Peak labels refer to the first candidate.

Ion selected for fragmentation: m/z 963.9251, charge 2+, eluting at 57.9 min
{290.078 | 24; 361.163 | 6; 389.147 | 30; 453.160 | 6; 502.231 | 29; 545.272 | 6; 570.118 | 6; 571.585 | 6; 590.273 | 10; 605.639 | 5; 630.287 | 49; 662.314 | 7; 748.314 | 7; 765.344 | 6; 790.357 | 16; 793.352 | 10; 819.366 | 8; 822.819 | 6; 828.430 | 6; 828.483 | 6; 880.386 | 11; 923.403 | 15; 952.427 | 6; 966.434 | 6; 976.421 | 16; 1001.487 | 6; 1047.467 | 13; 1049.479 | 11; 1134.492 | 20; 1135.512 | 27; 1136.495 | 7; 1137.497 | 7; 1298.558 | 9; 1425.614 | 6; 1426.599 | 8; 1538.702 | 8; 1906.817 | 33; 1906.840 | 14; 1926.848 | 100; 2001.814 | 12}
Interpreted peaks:
- y5+, 590.27
- y7+ +EA, 790.36
- y8+ +W, 976.42
- y9+ +A, 1047.47
- y10+ +S, 1134.49
- y12+ +QY, 1425.61
- y13+ +L, 1538.70
- b2+ +C(cam)E, 290.08
- b3+ +V, 389.15
- b4+ +L, 502.23
- b5+ +Q, 630.29
- b6+ +Y, 793.35
- b7+ +S, 880.39
- b9+ +AW, 1137.50
- parent+, 1926.85
Top candidate: C(cam)EVLQYSAWEAQDAEK, near certain, 99%
Modified residues: carbamidomethylation on C1 | Elemental formula: C83H123N21O30S | Theoretical neutral mass: 1925.8465 Da | Matched intensity: 60% | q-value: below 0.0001 | Protein match: NADH dehydrogenase [ubiquinone] 1 alpha subcomplex subunit 10, mitochondrial (NDUFA10, P34942) | Position in protein: 241-256 | Protein's organism: Bos taurus | Observed mass: 1925.836 Da | Order taken from the database: C1-E2, E10-A11, Q12-K16

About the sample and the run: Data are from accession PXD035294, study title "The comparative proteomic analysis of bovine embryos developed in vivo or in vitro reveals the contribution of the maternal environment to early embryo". Material from Bos taurus was analysed. The study compares the proteome of bovine embryos developed in vivo (recovered from superovulated, inseminated donors) with embryos produced in vitro, to assess the maternal contribution to early development. Pools of 4 grade-1 embryos at five stages (4-6 cell, 8-12 cell, morula, compact morula, blastocyst) were analysed by label-free quantitative nanoLC-MS/MS, with 3-4 pools per origin and stage. Protease used: trypsin. Run on timsTOF.